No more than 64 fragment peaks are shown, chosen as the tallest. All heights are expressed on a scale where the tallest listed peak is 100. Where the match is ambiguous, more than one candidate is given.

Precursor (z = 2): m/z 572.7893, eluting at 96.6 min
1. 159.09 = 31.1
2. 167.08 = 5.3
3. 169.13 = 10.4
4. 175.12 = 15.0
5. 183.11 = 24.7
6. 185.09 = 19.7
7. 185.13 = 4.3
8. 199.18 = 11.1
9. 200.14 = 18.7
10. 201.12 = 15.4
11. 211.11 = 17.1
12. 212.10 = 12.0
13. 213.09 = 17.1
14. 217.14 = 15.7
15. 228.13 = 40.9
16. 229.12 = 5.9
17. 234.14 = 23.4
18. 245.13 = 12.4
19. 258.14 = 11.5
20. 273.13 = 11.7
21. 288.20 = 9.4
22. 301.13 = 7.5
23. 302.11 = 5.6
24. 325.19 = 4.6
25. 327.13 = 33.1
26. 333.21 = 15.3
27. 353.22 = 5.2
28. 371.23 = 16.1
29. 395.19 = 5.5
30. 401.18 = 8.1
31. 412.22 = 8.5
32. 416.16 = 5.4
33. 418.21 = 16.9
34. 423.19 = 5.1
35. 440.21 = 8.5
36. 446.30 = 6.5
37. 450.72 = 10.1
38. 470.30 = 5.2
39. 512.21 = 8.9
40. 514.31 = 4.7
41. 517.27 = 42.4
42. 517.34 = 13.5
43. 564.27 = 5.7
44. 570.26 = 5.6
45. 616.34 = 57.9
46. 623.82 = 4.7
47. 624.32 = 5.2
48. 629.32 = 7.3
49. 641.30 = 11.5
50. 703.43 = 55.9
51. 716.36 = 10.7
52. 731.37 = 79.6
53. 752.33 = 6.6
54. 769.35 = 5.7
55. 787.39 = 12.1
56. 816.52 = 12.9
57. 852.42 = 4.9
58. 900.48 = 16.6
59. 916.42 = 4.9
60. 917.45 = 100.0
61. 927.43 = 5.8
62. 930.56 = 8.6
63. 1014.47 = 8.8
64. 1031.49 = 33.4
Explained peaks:
y7: 917.45
y6: 731.37
y5: 616.34
y4: 517.27
b2: 228.13
y8: 1031.49
imm(W): 159.09
a2: 200.14
b2-NH3: 211.11
y3: 418.21
y1: 175.12
internal NW-CO: 273.13
y7-NH3++: 450.72
b4-NH3: 512.21
y8-NH3: 1014.47
y3-NH3: 401.18
internal NW: 301.13
precursor-NH3++: 564.27
internal WD: 302.11
internal NWD: 416.16
Possible peptides: {"INWDVVNER": "99%"}
Modifications: none | Elemental formula: C50H77N15O16 | Monoisotopic mass: 1143.5673 Da | Mass error: -2.8 ppm | From protein: Superoxide dismutase [Fe] (sodB, O67470) | Residues: 189-197 | Taxon: Aquifex aeolicus | Measured neutral mass: 1143.564 Da | Specificity: one end was not made by the enzyme | Order not shown by the fragments: N7-E8

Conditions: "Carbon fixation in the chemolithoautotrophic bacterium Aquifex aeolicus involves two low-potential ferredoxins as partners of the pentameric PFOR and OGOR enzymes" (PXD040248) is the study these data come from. Origin (species): Aquifex aeolicus. Conditions of this sample: strain: VF5; material: cells; medium: SME mineral medium with thiosulfate under H2/CO2; time: late exponential phase; extract: total protein extract (5% SDS), S-Trap digestion. Protein digestion was performed with trypsin. The fragmentation method was HCD, and the measurements were made on Q Exactive.